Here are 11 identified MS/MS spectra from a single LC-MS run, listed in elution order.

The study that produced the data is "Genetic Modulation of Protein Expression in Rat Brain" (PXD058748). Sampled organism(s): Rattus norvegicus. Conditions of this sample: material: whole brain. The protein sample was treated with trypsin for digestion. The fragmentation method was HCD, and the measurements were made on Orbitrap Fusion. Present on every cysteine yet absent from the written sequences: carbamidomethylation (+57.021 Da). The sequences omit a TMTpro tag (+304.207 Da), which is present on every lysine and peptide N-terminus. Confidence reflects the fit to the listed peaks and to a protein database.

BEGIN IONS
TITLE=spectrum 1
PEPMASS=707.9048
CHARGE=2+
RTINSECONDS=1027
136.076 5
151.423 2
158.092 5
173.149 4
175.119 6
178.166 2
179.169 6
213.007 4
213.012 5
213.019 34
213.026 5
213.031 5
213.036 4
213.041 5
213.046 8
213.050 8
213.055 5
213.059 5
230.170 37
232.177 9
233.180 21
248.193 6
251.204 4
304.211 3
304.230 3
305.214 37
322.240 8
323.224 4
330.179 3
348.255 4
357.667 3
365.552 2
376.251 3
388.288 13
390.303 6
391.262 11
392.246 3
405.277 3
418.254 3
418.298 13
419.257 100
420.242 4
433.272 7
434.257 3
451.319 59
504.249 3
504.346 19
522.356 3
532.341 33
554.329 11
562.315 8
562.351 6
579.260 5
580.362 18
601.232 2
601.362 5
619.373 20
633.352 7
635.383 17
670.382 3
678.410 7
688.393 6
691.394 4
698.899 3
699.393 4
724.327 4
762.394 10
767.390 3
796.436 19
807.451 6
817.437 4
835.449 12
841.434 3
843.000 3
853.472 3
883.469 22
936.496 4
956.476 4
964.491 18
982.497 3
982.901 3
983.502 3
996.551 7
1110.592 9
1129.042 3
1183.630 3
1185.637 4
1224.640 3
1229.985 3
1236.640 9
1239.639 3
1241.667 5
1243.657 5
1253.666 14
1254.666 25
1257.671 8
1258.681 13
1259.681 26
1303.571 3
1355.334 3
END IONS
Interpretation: NISSEEK
Probability: 90%
Modified residues: only the fixed ones
Elemental formula: C48[13C]14H105N11[15N]4O21
Fragment matches: 419.257 = b1; 451.319 = y1; 305.214 = tag ion; 532.341 = b2; 883.469 = y5; 619.373 = b3; 504.346 = a2; 796.436 = y4; 964.491 = b6; 580.362 = y2; 835.449 = b5; 391.262 = a1; 996.551 = y6; 688.393 = b4-H2O; 807.451 = a5; 562.351 = y2-H2O; 601.362 = b3-H2O; 691.394 = y3-H2O; 936.496 = a6; 699.393 = prec-NH3++; 817.437 = b5-H2O; 698.899 = prec-H2O++

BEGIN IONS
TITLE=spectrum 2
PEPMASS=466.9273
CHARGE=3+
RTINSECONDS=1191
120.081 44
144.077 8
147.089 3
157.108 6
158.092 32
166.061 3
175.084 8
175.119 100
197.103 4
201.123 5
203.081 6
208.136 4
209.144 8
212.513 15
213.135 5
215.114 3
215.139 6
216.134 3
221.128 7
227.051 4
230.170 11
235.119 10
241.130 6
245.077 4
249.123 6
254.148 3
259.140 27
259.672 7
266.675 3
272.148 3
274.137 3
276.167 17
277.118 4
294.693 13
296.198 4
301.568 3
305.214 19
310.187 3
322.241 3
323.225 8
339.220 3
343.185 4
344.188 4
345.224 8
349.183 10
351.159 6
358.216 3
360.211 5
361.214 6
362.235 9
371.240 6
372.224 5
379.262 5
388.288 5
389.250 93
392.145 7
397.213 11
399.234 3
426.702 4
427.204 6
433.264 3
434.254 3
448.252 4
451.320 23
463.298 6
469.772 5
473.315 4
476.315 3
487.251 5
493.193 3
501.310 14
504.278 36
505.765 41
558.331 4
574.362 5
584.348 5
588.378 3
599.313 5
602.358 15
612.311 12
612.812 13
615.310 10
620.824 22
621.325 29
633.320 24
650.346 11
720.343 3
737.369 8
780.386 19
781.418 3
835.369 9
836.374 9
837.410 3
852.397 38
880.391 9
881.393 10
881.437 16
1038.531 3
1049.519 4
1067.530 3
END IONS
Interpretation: GRTFEDITR
Probability: 99%
Modified residues: only the fixed ones
Elemental formula: C54[13C]7H100N16[15N]2O19
Fragment matches: 175.119 = y1; 389.250 = y3; 120.081 = imm(F); 505.765 = b6++; 504.278 = y4; 158.092 = y1-NH3; 259.140 = y2-NH3; 633.320 = y5; 305.214 = tag ion; 780.386 = y6; 276.167 = y2; 881.437 = y7; 602.358 = b3-NH3; 501.310 = b2-NH3; 615.310 = y5-H2O; 362.235 = b1; 221.128 = int(TF-CO); 259.672 = b2++; 392.145 = int(FED); 157.108 = y1-H2O; 371.240 = y3-H2O; 249.123 = int(TF); 215.139 = int(IT); 372.224 = y3-NH3; 487.251 = y4-NH3; 448.252 = b5++; 245.077 = int(ED); 277.118 = int(FE); 493.193 = int(TFED)

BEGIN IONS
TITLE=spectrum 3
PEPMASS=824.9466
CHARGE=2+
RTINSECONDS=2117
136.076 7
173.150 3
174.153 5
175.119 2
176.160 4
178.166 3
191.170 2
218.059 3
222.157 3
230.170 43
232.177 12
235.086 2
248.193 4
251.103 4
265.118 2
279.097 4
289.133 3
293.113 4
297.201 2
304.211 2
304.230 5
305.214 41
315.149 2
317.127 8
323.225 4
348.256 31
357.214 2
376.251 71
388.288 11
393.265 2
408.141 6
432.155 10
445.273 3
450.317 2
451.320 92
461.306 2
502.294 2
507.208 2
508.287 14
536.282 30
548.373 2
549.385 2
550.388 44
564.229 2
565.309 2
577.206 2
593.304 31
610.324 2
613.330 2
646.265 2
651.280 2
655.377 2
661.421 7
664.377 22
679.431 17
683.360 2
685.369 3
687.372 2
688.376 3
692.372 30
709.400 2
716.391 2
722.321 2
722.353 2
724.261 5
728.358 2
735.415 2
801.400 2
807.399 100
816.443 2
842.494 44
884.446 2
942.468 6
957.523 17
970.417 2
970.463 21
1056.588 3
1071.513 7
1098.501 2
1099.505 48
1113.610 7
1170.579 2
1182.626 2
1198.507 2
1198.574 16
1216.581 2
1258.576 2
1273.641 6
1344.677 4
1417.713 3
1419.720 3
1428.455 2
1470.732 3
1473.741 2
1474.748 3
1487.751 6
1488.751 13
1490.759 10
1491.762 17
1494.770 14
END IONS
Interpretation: ACGVDYEVK
Probability: 99%
Modified residues: only the fixed ones
Elemental formula: C60[13C]14H119N13[15N]4O22S
Fragment matches: 807.399 = b5; 451.320 = y1; 376.251 = b1; 1099.505 = b7; 550.388 = y2; 842.494 = y4; 305.214 = tag ion; 593.304 = b3; 348.256 = a1; 692.372 = b4; 536.282 = b2; 664.377 = a4; 970.463 = b6; 679.431 = y3; 957.523 = y5; 1198.574 = b8; 508.287 = a2; 432.155 = int(CGVD); 317.127 = int(CGV); 1071.513 = a7; 1113.610 = y7; 661.421 = y3-H2O; 136.076 = imm(Y); 942.468 = a6; 408.141 = int(DYE); 1273.641 = y8; 293.113 = int(YE); 251.103 = int(DY-CO); 279.097 = int(DY); 1056.588 = y6; 218.059 = int(CG); 1170.579 = a8; 507.208 = int(VDYE); 565.309 = a3; 265.118 = int(YE-CO)

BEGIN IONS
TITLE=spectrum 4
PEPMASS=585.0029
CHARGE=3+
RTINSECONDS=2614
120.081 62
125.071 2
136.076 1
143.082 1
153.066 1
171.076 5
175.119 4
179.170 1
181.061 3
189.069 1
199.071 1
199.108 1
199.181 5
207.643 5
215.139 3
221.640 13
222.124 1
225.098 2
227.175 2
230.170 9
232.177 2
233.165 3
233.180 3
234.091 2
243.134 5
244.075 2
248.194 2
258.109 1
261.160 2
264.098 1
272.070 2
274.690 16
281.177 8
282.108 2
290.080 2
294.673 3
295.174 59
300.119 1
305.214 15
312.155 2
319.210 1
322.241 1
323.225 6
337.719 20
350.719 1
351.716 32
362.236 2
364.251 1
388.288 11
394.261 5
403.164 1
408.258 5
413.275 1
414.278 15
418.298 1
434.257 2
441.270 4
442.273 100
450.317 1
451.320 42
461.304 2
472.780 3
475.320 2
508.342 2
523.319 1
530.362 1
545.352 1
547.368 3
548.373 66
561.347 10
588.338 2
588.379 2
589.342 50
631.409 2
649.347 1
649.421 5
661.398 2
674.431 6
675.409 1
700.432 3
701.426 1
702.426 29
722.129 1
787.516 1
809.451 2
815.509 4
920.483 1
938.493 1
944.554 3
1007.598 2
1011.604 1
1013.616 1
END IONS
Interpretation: HFLIECTPK
Probability: 99%
Modified residues: only the fixed ones
Elemental formula: C68[13C]14H131N15[15N]4O20S
Fragment matches: 442.273 = b1; 548.373 = y2; 120.081 = imm(F); 295.174 = b2++; 589.342 = b2; 451.320 = y1; 351.716 = b3++; 702.426 = b3; 274.690 = y2++; 305.214 = tag ion; 414.278 = a1; 221.640 = b1++; 561.347 = a2; 674.431 = a3; 199.181 = int(LI-CO); 243.134 = int(IE); 408.258 = b4++; 649.421 = y3; 815.509 = b4; 215.139 = int(IE-CO); 472.780 = b5++; 233.165 = int(FL-CO); 944.554 = b5; 290.080 = int(EC); 809.451 = y4; 261.160 = int(FL); 227.175 = int(LI); 631.409 = y3-H2O; 272.070 = int(EC-H2O); 530.362 = y2-H2O; 938.493 = y5; 920.483 = y5-H2O; 199.108 = int(TP); 403.164 = int(IEC); 787.516 = a4

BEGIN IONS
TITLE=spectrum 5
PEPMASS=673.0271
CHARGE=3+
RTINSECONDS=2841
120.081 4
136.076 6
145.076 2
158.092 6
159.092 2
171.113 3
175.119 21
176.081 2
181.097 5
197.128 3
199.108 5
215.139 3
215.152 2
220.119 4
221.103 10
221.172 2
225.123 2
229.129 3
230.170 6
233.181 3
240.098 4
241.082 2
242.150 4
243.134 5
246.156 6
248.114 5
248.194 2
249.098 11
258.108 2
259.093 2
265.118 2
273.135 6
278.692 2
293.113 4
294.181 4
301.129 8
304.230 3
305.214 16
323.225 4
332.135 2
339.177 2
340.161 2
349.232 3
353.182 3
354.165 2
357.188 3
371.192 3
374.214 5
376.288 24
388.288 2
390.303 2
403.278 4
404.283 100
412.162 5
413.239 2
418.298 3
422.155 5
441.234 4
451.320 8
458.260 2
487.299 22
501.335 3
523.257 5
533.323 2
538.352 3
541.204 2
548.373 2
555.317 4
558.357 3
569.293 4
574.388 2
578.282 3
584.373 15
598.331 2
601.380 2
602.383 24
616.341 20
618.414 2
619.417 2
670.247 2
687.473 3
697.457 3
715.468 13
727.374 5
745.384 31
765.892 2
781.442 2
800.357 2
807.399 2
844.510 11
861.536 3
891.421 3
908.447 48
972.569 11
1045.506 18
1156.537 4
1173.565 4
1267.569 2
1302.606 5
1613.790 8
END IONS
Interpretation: VPTLEQHYEELQAR
Probability: 99%
Modified residues: only the fixed ones
Elemental formula: C83[13C]7H142N22[15N]2O28
Fragment matches: 404.283 = b1; 908.447 = y7; 745.384 = y6; 602.383 = b3; 376.288 = a1; 487.299 = y4; 175.119 = y1; 616.341 = y5; 1045.506 = y8; 305.214 = tag ion; 584.373 = b3-H2O; 715.468 = b4; 972.569 = b6; 844.510 = b5; 301.129 = int(HY); 1613.790 = y13; 136.076 = imm(Y); 158.092 = y1-NH3; 246.156 = y2; 273.135 = int(HY-CO); 181.097 = int(PT-H2O); 199.108 = int(PT); 523.257 = y8++; 1302.606 = y10; 422.155 = int(YEE); 243.134 = int(LE); 727.374 = y6-H2O; 374.214 = y3; 569.293 = int(PTLEQ); 1156.537 = y9-NH3; 293.113 = int(YE); 240.098 = int(EQ-H2O); 242.150 = int(LQ); 1173.565 = y9; 441.234 = int(PTLE); 555.317 = b7++; 687.473 = a4; 357.188 = y3-NH3; 371.192 = int(LEQ); 229.129 = y2-NH3; 501.335 = b2; 171.113 = int(PT-CO); 578.282 = y9-H2O++; 891.421 = y7-NH3; 215.139 = int(TL); 353.182 = int(LEQ-H2O); 697.457 = b4-H2O; 197.128 = int(TL-H2O); 259.093 = int(EE); 225.123 = int(LE-H2O); 258.108 = int(EQ); 265.118 = int(YE-CO); 574.388 = a3; 598.331 = y5-H2O; 765.892 = b10++; 807.399 = y13++; 241.082 = int(EE-H2O)

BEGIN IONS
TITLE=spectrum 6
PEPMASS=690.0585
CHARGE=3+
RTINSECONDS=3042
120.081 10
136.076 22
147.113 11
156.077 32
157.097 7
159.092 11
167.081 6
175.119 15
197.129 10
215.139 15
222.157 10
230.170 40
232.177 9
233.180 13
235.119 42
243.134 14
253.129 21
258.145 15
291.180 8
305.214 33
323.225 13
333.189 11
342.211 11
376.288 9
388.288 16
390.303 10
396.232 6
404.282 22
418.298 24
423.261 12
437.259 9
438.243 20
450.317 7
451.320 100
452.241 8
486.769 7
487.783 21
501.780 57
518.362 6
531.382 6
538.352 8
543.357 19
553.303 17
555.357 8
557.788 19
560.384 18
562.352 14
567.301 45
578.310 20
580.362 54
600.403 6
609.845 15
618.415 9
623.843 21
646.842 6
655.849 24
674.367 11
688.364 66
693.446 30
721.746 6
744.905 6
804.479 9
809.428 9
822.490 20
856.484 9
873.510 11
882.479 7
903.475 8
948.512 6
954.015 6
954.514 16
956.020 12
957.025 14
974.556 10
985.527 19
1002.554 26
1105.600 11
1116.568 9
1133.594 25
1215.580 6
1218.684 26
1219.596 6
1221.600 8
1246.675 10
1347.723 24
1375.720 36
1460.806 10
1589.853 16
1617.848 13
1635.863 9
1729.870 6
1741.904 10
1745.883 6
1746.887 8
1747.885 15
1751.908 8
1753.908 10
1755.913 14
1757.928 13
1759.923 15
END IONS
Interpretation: VRPSEEMIELEK
Probability: 99%
Modified residues: only the fixed ones
Elemental formula: C78[13C]14H156N18[15N]4O28S
Fragment matches: 451.320 = y1; 688.364 = b9++; 501.780 = b6++; 580.362 = y2; 567.301 = b7++; 1375.720 = b9; 305.214 = tag ion; 693.446 = y3; 1002.554 = b6; 1218.684 = a8; 1133.594 = b7; 1347.723 = a9; 404.282 = b1; 623.843 = b8++; 822.490 = y4; 543.357 = b2-NH3; 985.527 = b6-NH3; 560.384 = b2; 1589.853 = a11; 215.139 = int(IE-CO); 562.352 = y2-H2O; 243.134 = int(IE); 1617.848 = b11; 873.510 = b5; 1105.600 = a7; 1246.675 = b8; 974.556 = a6; 1116.568 = b7-NH3; 437.259 = b5++; 809.428 = b11++; 376.288 = a1; 856.484 = b5-NH3; 804.479 = y4-H2O; 744.905 = b10++

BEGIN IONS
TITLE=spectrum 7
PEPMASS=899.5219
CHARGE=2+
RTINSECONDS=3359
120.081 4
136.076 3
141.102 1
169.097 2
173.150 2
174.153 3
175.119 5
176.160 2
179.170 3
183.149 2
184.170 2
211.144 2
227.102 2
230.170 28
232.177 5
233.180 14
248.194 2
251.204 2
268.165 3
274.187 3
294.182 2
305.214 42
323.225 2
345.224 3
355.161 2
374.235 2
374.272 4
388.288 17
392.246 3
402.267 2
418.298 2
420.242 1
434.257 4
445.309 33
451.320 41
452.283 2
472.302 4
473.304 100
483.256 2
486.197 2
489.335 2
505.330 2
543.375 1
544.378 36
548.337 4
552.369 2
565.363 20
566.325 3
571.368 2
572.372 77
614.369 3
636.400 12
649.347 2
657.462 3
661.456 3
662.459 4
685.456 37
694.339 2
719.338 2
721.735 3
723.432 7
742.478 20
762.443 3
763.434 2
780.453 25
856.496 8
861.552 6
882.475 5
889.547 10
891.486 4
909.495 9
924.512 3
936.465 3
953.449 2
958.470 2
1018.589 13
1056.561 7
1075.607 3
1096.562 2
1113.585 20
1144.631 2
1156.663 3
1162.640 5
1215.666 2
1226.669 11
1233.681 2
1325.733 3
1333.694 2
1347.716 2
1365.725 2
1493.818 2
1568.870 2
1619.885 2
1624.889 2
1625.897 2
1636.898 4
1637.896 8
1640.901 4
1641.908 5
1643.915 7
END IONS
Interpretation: PAVLGFEGSANK
Probability: 99%
Modified residues: only the fixed ones
Elemental formula: C69[13C]14H134N16[15N]4O23
Fragment matches: 473.304 = b2; 572.372 = b3; 305.214 = tag ion; 451.320 = y1; 685.456 = b4; 544.378 = a3; 445.309 = a2; 780.453 = y5; 565.363 = y2; 742.478 = b5; 1113.585 = y8; 1018.589 = b7; 636.400 = y3; 1226.669 = y9; 889.547 = b6; 909.495 = y6; 723.432 = y4; 1056.561 = y7; 861.552 = a6; 1162.640 = b9; 120.081 = imm(F); 374.272 = a1; 891.486 = y6-H2O; 548.337 = y2-NH3; 762.443 = y5-H2O; 1075.607 = b8; 1325.733 = y10; 657.462 = a4; 1144.631 = b9-H2O; 1347.716 = b11; 402.267 = b1; 1096.562 = y8-NH3; 1215.666 = b10-H2O; 1233.681 = b10; 763.434 = y5-NH3

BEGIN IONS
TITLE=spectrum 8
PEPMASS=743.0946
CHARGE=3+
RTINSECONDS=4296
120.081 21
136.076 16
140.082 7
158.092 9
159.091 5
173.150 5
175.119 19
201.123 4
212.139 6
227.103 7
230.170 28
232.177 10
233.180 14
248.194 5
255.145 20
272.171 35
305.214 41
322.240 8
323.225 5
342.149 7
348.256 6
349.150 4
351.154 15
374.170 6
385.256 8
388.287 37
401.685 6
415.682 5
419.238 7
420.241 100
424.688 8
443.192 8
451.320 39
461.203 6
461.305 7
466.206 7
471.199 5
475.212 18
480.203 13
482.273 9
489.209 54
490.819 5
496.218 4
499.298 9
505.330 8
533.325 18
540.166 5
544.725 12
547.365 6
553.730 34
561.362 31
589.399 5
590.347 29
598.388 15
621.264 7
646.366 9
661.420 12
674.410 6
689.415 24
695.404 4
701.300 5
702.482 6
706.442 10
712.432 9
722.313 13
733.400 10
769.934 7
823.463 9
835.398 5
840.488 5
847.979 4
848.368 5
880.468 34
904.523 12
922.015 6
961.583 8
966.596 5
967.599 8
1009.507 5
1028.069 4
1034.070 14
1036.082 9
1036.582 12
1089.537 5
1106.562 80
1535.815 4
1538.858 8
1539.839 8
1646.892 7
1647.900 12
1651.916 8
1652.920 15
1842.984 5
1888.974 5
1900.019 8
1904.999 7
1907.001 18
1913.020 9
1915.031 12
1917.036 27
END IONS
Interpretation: DIGVKPEFSFNIPR
Probability: 99%
Modified residues: only the fixed ones
Elemental formula: C91[13C]14H165N21[15N]4O27
Fragment matches: 420.241 = b1; 1106.562 = y9; 305.214 = tag ion; 272.171 = y2; 880.468 = y7; 561.362 = b5++; 590.347 = b3; 689.415 = b4; 120.081 = imm(F); 255.145 = y2-NH3; 175.119 = y1; 533.325 = b2; 722.313 = int(PEFSFN); 661.420 = a4; 904.523 = y13++; 733.400 = y6; 158.092 = y1-NH3; 482.273 = y4-NH3; 646.366 = y5; 499.298 = y4; 505.330 = a2; 1538.858 = y10; 385.256 = y3; 769.934 = y10++; 374.170 = int(PEF); 674.410 = b7++; 702.482 = int(IGVK); 461.203 = int(PEFS); 922.015 = b11++; 1009.507 = y8; 589.399 = int(GVK); 1089.537 = y9-NH3; 847.979 = y12++; 349.150 = int(SFN); 496.218 = int(FSFN)

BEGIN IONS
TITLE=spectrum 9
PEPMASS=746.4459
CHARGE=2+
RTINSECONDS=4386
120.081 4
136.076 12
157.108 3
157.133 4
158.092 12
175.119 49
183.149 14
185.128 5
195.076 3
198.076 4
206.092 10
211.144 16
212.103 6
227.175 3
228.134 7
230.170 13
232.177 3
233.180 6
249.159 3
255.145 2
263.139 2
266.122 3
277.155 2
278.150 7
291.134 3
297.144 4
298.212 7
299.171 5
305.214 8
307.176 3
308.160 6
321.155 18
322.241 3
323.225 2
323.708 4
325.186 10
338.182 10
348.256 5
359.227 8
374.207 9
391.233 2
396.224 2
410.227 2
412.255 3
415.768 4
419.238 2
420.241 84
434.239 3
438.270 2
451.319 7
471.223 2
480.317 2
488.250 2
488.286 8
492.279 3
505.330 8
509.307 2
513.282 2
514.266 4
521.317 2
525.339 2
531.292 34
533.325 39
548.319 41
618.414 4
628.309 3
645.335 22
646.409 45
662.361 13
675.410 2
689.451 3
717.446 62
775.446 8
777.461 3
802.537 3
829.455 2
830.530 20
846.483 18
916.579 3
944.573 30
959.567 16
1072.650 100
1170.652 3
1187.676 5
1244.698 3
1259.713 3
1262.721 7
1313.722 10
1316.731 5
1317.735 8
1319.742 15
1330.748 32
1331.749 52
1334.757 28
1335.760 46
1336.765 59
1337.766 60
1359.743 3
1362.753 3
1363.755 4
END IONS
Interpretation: DIIALNPLYR
Probability: 99%
Modified residues: only the fixed ones
Elemental formula: C63[13C]7H115N15[15N]2O18
Fragment matches: 1072.650 = y9; 420.241 = b1; 717.446 = b4; 175.119 = y1; 646.409 = b3; 548.319 = y4; 533.325 = b2; 531.292 = y4-NH3; 944.573 = b6; 645.335 = y5-NH3; 830.530 = b5; 846.483 = y7; 321.155 = y2-NH3; 211.144 = int(PL); 959.567 = y8; 183.149 = int(PL-CO); 662.361 = y5; 158.092 = y1-NH3; 136.076 = imm(Y); 325.186 = int(LNP); 338.182 = y2; 374.207 = int(PLY); 775.446 = y6; 305.214 = tag ion; 505.330 = a2; 298.212 = int(IIA); 228.134 = int(LN); 212.103 = int(NP); 299.171 = int(ALN); 185.128 = int(IA); 618.414 = a3; 157.133 = int(IA-CO); 412.255 = int(IALN); 157.108 = y1-H2O; 802.537 = a5; 689.451 = a4; 249.159 = int(LY-CO); 916.579 = a6; 434.239 = y3-NH3; 227.175 = int(II); 438.270 = int(LNPL); 396.224 = int(ALNP); 277.155 = int(LY); 829.455 = y7-NH3; 488.250 = int(NPLY)

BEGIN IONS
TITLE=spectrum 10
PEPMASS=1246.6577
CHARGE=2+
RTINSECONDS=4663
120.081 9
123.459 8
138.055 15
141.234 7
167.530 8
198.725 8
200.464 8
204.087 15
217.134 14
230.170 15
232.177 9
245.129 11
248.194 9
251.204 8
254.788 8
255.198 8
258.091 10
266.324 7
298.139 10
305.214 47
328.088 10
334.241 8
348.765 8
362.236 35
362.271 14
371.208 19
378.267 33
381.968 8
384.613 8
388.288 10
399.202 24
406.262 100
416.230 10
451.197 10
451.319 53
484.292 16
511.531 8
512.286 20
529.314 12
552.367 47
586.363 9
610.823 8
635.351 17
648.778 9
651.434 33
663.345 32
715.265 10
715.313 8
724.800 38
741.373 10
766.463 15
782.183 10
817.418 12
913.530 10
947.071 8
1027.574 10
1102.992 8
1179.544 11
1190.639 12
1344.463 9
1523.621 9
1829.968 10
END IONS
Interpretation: TPCPGPFLQYNFDVTK
Probability: 99%
Modified residues: only the fixed ones
Elemental formula: C103[13C]14H176N22[15N]4O31S
Fragment matches: 406.262 = b1; 451.319 = y1; 305.214 = tag ion; 552.367 = y2; 651.434 = y3; 378.267 = a1; 663.345 = b3; 399.202 = int(PGPF); 512.286 = int(PGPFL); 635.351 = a3; 766.463 = y4; 1190.639 = y7; 817.418 = b5; 1027.574 = y6; 913.530 = y5; 1829.968 = y13; 120.081 = imm(F)

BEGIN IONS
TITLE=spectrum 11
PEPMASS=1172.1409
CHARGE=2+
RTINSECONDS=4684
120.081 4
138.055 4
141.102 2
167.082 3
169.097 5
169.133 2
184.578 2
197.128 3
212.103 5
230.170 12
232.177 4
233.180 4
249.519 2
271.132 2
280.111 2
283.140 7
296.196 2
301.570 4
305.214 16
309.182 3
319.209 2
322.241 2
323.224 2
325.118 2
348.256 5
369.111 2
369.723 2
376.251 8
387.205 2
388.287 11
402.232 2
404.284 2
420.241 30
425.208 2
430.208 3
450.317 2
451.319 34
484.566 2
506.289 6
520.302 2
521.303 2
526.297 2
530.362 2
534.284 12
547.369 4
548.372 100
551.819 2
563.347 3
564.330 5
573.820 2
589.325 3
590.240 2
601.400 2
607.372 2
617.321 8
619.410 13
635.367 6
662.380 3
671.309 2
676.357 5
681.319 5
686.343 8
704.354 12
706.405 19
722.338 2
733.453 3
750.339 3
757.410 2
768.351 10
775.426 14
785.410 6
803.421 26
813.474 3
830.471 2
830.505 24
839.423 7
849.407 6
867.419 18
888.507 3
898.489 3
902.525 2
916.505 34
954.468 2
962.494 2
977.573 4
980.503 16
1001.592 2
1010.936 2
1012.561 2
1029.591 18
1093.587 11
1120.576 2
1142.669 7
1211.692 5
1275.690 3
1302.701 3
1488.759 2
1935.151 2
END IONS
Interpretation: DNM(+15.99)SVILICFPNAPK
Probability: 99%
Modified residues: oxidation on M3
Elemental formula: C92[13C]14H173N21[15N]4O29S2
Fragment matches: 548.372 = y2; 451.319 = y1; 916.505 = b6-CH4SO; 420.241 = b1; 803.421 = b5-CH4SO; 830.505 = y5; 867.419 = b5; 1029.591 = b7-CH4SO; 305.214 = tag ion; 980.503 = b6; 619.410 = y3; 534.284 = b2; 704.354 = b4-CH4SO; 1093.587 = b7; 768.351 = b4; 617.321 = b3-CH4SO; 1142.669 = b8-CH4SO; 283.140 = int(PNA); 839.423 = a5; 506.289 = a2; 849.407 = b5-H2O; 169.097 = int(AP); 681.319 = b3; 212.103 = int(PN); 120.081 = imm(F); 977.573 = y6; 813.474 = y5-NH3; 1302.701 = b9-CH4SO; 733.453 = y4; 750.339 = b4-H2O; 430.208 = int(FPNA); 601.400 = y3-H2O; 962.494 = b6-H2O; 387.205 = int(LIC); 530.362 = y2-H2O; 1120.576 = y7-NH3; 141.102 = int(AP-CO)